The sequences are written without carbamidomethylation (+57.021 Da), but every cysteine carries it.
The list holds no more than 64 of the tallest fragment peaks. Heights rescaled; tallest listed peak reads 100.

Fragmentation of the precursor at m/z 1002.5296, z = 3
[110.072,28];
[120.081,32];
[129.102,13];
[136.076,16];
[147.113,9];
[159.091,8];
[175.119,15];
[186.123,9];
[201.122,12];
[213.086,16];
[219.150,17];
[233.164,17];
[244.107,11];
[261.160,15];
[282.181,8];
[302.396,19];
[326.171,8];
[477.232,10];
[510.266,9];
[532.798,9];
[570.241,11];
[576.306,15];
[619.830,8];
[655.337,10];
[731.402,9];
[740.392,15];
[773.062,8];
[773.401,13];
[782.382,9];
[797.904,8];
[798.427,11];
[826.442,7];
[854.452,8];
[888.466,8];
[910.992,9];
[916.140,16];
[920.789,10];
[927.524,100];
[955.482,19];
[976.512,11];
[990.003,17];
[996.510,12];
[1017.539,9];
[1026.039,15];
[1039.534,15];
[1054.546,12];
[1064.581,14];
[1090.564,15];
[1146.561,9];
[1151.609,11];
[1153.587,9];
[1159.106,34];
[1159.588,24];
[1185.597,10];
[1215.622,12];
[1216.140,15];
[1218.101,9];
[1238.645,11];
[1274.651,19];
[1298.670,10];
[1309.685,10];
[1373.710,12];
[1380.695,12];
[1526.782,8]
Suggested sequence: FLTDVLHEVMLLDGLASSHPVSQEVLR [0.99]
Calculated monoisotopic mass: 3004.5692 Da | Precursor mass error: -0.7 ppm | Intensity explained: 62% | Bonds covered: 18 of 26 | Order not shown by the fragments: F1-L2, T3-D4, G14-L15, P20-V21, S22-L26
Fragment assignments: 110.07 -> immonium H; 120.08 -> immonium F; 175.12 -> y1; 233.16 -> a2; 261.16 -> b2; 477.23 -> b4; 532.80 -> y9 2+; 576.31 -> b5; 619.83 -> y11 2+; 655.34 -> y12 2+; 731.40 -> y6; 740.39 -> y14 2+; 797.90 -> y15 2+; 826.44 -> b7; 854.45 -> y16 2+; 910.99 -> y17 2+; 927.52 -> y8; 955.48 -> b8; 976.51 -> y18 2+; 996.51 -> precursor-H2O 3+; 1017.54 -> y19-NH3 2+; 1026.04 -> y19 2+; 1054.55 -> b9; 1064.58 -> y9; 1090.56 -> y20 2+; 1151.61 -> y10; 1159.11 -> y21 2+; 1159.59 -> y21 2+ isotope; 1185.60 -> b10; 1215.62 -> y22 2+; 1216.14 -> y22 2+ isotope; 1238.65 -> y11; 1298.67 -> b11; 1309.69 -> y12; 1526.78 -> b13

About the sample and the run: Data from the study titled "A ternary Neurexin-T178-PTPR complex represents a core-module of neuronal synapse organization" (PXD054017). Organisms in this study: Mus musculus and Rattus norvegicus. Recorded for this sample: material: brain membrane fraction; treatment: none (input membranes); method: Q Exactive HF-X, HCD top25. Protease: trypsin. The technique used to fragment the peptides was HCD.